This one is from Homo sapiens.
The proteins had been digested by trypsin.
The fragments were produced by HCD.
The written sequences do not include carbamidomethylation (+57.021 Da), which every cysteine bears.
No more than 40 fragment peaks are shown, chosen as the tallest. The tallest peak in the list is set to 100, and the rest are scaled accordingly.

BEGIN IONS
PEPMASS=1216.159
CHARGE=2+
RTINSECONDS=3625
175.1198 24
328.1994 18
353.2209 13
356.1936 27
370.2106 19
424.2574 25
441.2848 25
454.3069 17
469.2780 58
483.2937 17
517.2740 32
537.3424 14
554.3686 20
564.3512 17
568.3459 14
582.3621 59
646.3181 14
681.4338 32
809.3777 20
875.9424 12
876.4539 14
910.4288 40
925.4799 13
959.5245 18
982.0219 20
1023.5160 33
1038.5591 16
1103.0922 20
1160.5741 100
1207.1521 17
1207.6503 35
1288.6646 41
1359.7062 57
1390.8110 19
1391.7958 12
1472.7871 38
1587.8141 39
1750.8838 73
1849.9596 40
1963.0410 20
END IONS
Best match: GAVGALLVYDIAKHLTYENVER
Estimated confidence: 0.99
Mods: none
Calculated mass: 2430.2907 Da
Backbone bonds with an ion: 15 of 21
Neutral mass: 2430.303 Da
Residues whose order the peaks leave open: G1-A5, N19-E21
What each peak is:
175.1198 → y(1)
517.2740 → y(4)
646.3181 → y(5)
809.3777 → y(6)
910.4288 → y(7)
1023.5160 → y(8)
1160.5741 → y(9)
1288.6646 → y(10)
1359.7062 → y(11)
1472.7871 → y(12)
1587.8141 → y(13)
1750.8838 → y(14)
875.9424 → y(14)++
1849.9596 → y(15)
925.4799 → y(15)++
1963.0410 → y(16)
982.0219 → y(16)++
1038.5591 → y(17)++
356.1936 → b(5)
469.2780 → b(6)
582.3621 → b(7)
681.4338 → b(8)
959.5245 → b(10)
564.3512 → b(7)-H2O
328.1994 → a(5)
441.2848 → a(6)
554.3686 → a(7)
1207.1521 → precursor-H2O++
1207.6503 → precursor-NH3++